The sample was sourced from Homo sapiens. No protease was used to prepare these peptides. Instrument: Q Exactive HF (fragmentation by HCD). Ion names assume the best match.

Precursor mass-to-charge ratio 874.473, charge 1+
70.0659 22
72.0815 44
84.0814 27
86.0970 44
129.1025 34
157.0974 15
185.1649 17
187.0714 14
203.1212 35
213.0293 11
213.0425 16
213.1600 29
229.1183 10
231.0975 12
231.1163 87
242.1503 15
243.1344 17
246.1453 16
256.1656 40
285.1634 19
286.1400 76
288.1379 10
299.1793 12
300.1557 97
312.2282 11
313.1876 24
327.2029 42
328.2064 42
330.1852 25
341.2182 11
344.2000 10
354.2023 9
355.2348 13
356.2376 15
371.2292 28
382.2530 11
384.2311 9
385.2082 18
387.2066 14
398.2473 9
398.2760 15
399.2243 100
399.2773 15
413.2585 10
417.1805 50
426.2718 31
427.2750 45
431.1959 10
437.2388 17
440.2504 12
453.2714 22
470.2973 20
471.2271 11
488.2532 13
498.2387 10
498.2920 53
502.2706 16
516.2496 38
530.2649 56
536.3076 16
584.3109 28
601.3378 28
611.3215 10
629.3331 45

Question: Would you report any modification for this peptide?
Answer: No modifications to list.

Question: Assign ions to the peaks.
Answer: 72.08 is imm. V, 86.10 is imm. L/I, 203.12 is a2+, 231.12 is b2+, 246.15 is y3+, 286.14 is internal VGE, 288.14 is internal MVG, 300.16 is internal GEL, 330.19 is b3+, 341.22 is y4-H2O+, 387.21 is b4+, 399.22 is internal VGEL, 417.18 is internal MVGE, 488.25 is a5+, 498.24 is b5-H2O+, 516.25 is b5+, 601.34 is a6+, 611.32 is b6-H2O+, 629.33 is b6+

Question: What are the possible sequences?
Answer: VMVGELVGA 95%

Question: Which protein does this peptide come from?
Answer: Nucleolar protein 58 (NOP58, Q9Y2X3), residues 288 to 296.

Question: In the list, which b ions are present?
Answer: b2, b3, b4, b5 and b6.

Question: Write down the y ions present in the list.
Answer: y3.

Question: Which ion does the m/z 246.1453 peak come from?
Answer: m/z 246.1453: y3+, the last 3 residues (VGA), charge 1+.